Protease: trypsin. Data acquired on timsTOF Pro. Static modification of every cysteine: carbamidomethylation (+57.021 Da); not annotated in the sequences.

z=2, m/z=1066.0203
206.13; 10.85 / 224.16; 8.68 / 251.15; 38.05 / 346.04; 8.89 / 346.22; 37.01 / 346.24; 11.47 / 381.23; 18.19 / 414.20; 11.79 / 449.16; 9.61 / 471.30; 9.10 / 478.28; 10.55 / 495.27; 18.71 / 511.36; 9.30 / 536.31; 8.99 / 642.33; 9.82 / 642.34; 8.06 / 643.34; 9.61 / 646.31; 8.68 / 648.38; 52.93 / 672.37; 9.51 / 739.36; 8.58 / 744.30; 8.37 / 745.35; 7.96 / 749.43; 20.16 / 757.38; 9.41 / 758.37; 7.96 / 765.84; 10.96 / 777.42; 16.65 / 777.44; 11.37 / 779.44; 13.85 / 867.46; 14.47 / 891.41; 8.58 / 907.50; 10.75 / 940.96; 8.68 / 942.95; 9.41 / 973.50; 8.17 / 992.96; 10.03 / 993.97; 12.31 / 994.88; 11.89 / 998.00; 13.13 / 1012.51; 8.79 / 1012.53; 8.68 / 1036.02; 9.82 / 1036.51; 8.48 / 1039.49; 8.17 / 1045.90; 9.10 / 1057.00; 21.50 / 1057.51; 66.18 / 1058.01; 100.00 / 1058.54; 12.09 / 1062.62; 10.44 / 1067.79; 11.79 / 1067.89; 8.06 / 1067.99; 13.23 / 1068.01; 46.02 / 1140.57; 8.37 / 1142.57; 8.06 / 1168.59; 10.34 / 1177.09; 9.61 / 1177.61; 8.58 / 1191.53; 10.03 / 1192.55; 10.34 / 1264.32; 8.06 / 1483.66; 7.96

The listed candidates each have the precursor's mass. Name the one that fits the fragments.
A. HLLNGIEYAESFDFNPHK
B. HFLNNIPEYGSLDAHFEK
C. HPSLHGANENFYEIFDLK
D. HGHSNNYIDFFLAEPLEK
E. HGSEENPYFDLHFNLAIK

Candidate A, HLLNGIEYAESFDFNPHK.

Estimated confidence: confident, 99%
Annotated peaks:
b2: 251.15
b3-H2O: 346.22
y3: 381.23
b4: 478.28
y4: 495.27
y5: 642.34
b6: 648.38
y6-H2O: 739.36
b13^2: 745.35
a7: 749.43
b7: 777.42
y16^2: 940.96
b17^2: 992.96
parent-H2O^2: 1057.00
parent-NH3^2: 1057.51
parent-NH3^2 iso1: 1058.01
b10: 1140.57
y10: 1191.53
y12: 1483.66